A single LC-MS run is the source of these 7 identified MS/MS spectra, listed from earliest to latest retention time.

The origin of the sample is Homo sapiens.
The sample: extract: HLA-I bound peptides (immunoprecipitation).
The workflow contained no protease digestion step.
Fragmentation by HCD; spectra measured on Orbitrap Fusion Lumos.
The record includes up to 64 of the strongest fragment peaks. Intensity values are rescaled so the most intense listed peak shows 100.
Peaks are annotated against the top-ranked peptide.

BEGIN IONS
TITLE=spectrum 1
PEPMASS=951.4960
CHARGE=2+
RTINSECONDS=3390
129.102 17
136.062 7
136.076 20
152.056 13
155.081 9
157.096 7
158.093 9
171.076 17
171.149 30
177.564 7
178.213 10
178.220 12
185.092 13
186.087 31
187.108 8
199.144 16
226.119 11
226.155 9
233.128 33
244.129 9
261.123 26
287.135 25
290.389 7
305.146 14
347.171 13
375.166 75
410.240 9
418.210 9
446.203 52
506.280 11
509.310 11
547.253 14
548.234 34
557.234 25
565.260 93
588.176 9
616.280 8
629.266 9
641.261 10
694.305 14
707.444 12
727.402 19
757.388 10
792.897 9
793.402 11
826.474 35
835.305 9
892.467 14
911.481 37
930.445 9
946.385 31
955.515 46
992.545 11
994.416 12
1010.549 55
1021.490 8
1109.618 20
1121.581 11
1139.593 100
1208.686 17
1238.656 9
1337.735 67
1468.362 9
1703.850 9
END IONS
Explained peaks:
305.15 → y3
565.26 → y5
694.31 → y6
1703.85 → y16
199.14 → b2
707.44 → b7
1010.55 → b10
1109.62 → b11
1208.69 → b12
1337.74 → b13
287.14 → y3-18
547.25 → y5-18
548.23 → y5-17
992.55 → b10-18
171.15 → a2
375.17 → int. PYN
410.24 → int. PSPK
446.20 → int. PYNA
509.31 → int. PSPKV
136.08 → imm(Y)
Sequence: VVPSPKVSDTVVEPYNAT (90%)
Cleavages seen: 7 of 17 | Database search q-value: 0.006 | Precursor neutral mass: 1900.977 Da

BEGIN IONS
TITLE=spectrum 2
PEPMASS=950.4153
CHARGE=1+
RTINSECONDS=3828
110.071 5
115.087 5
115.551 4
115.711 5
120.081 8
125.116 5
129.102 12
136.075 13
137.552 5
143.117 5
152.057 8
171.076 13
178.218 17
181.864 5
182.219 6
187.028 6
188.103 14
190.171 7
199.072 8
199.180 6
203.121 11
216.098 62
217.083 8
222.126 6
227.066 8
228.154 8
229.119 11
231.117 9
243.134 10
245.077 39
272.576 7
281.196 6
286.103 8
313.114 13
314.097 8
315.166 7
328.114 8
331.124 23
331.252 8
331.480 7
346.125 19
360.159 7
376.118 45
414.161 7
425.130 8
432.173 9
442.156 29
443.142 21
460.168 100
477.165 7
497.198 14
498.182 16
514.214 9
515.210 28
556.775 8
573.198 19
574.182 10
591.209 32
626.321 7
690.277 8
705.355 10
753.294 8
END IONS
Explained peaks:
216.10 → b2
331.12 → b3
460.17 → b4
591.21 → b5
690.28 → b6
243.13 → y2-18
442.16 → b4-18
443.14 → b4-17
573.20 → b5-18
574.18 → b5-17
188.10 → a2
432.17 → a4
328.11 → int. TDE-18
346.13 → int. TDE
360.16 → int. EMV
376.12 → int. DEM
477.17 → int. TDEM
Sequence: NTDEMVEL (90%)
Cleavages seen: 5 of 7 | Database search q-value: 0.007 | Precursor neutral mass: 949.408 Da

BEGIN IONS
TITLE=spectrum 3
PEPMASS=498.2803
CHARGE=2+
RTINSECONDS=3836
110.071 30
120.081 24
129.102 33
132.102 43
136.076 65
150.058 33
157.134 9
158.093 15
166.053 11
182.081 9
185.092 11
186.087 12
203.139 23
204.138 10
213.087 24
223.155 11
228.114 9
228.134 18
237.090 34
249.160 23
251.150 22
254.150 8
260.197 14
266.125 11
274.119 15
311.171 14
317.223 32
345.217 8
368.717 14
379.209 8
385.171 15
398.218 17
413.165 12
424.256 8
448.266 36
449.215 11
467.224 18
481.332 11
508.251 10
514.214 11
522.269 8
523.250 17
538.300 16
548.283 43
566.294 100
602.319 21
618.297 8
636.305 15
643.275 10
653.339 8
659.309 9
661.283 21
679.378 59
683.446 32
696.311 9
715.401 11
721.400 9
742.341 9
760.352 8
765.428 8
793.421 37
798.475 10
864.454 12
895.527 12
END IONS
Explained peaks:
132.10 → y1
203.14 → y2
251.15 → b2
467.22 → b4
566.29 → b5
679.38 → b6
793.42 → b7
864.45 → b8
449.22 → b4-18
548.28 → b5-18
223.16 → a2
538.30 → a5
765.43 → a7
110.07 → imm(H)
Sequence: HIDTVINAL (95%)
Cleavages seen: 6 of 8 | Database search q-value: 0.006 | Precursor neutral mass: 994.546 Da

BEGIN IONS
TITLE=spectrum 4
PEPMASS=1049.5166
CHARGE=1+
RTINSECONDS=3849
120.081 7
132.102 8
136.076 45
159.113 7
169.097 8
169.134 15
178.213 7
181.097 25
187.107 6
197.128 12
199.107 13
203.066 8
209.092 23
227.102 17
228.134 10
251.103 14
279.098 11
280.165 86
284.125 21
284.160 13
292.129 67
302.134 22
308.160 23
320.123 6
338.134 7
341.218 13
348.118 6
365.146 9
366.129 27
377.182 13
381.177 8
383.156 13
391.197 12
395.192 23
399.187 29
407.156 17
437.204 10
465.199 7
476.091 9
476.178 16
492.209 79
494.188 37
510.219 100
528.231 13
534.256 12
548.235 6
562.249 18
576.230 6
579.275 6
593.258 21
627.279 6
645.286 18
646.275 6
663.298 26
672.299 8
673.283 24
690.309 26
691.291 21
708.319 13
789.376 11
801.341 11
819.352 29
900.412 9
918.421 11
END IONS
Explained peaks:
132.10 → y1
227.10 → b2
528.23 → b5
691.29 → b6
819.35 → b7
918.42 → b8
341.22 → y3-18
395.19 → b4-18
510.22 → b5-18
673.28 → b6-18
801.34 → b7-18
900.41 → b8-18
199.11 → a2
663.30 → a6
284.13 → int. VSD-18
284.16 → int. PVS
302.13 → int. VSD
348.12 → int. SDY-18
366.13 → int. SDY
391.20 → int. YQV
399.19 → int. PVSD
407.16 → int. DYQ
465.20 → int. VSDY
494.19 → int. SDYQ
562.25 → int. PVSDY
690.31 → int. PVSDYQ
136.08 → imm(Y)
Sequence: EPVSDYQVL (95%)
Cleavages seen: 5 of 8 | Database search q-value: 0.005 | Precursor neutral mass: 1048.509 Da

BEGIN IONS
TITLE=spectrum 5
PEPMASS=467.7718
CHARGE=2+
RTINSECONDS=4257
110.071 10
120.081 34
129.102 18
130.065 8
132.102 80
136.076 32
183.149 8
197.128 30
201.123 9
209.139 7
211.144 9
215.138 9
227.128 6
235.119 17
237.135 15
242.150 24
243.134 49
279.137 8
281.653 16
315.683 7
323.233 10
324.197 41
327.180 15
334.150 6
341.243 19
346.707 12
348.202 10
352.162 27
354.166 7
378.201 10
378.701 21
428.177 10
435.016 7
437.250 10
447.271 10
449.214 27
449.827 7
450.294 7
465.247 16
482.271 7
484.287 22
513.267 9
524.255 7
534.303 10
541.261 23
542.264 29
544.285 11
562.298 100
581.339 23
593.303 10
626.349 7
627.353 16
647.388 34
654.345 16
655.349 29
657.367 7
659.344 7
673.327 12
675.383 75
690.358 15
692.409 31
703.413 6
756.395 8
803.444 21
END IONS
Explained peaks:
132.10 → y1
211.14 → b2
348.20 → b3
447.27 → b4
562.30 → b5
281.65 → b5^2
675.38 → b6
803.44 → b7
242.15 → y2-18
243.13 → y2-17
544.29 → b5-18
657.37 → b6-18
183.15 → a2
534.30 → a5
647.39 → a6
352.16 → int. HVD
449.21 → int. PHVD
465.25 → int. HVDI
690.36 → int. PHVDIQ
110.07 → imm(H)
Sequence: LPHVDIQL (90%)
Cleavages seen: 6 of 7 | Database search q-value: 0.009 | Precursor neutral mass: 933.529 Da

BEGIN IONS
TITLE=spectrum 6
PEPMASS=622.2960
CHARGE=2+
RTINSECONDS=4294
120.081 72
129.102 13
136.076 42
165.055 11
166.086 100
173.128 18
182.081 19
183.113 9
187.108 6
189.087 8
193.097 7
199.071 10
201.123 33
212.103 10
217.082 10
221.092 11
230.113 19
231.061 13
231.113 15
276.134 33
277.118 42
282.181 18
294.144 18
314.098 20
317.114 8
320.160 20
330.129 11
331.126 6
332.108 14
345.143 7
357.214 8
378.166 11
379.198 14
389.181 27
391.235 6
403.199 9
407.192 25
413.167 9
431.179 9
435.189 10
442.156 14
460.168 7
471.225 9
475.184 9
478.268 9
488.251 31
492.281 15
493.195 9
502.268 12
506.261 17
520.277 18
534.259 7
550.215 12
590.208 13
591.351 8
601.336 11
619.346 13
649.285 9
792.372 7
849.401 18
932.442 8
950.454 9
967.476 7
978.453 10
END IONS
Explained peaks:
166.09 → y1
294.14 → y2
201.12 → b2
357.21 → b4
520.28 → b5
619.35 → b6
849.40 → b8
950.45 → b9
276.13 → y2-18
277.12 → y2-17
378.17 → y3-17
493.20 → y4-17
183.11 → b2-18
282.18 → b3-18
502.27 → b5-18
601.34 → b6-18
932.44 → b9-18
173.13 → a2
492.28 → a5
591.35 → a6
187.11 → int. SV
189.09 → int. DT-28
193.10 → int. GY-28
199.07 → int. DT-18
212.10 → int. TQ-18
217.08 → int. DT
221.09 → int. GY
230.11 → int. TQ
231.06 → int. DD
314.10 → int. DDT-18
320.16 → int. VGY
330.13 → int. VDD
332.11 → int. DDT
345.14 → int. DTQ
407.19 → int. SVGY
431.18 → int. VDDT
435.19 → int. GYVD
460.17 → int. DDTQ
120.08 → imm(F)
136.08 → imm(Y)
Sequence: ISVGYVDDTQF (98%)
Cleavages seen: 7 of 10 | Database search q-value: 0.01 | Precursor neutral mass: 1242.577 Da

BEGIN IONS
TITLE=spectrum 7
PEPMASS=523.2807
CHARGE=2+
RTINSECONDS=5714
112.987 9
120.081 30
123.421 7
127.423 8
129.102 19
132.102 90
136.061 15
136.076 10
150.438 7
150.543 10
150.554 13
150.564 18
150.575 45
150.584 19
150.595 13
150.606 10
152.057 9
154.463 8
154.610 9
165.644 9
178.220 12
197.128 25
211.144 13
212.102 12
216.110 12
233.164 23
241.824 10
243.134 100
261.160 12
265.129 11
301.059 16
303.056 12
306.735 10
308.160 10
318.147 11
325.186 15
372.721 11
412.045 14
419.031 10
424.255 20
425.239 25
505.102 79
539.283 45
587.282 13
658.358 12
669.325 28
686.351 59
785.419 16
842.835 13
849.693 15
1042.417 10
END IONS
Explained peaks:
132.10 → y1
212.10 → b2
325.19 → b3
424.26 → b4
539.28 → b5
686.35 → b6
785.42 → b7
243.13 → y2-18
308.16 → b3-17
669.33 → b6-17
658.36 → a6
211.14 → int. PL
425.24 → int. PLVD
120.08 → imm(F)
Sequence: NPLVDFVEL (98%)
Cleavages seen: 7 of 8 | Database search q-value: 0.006 | Precursor neutral mass: 1044.547 Da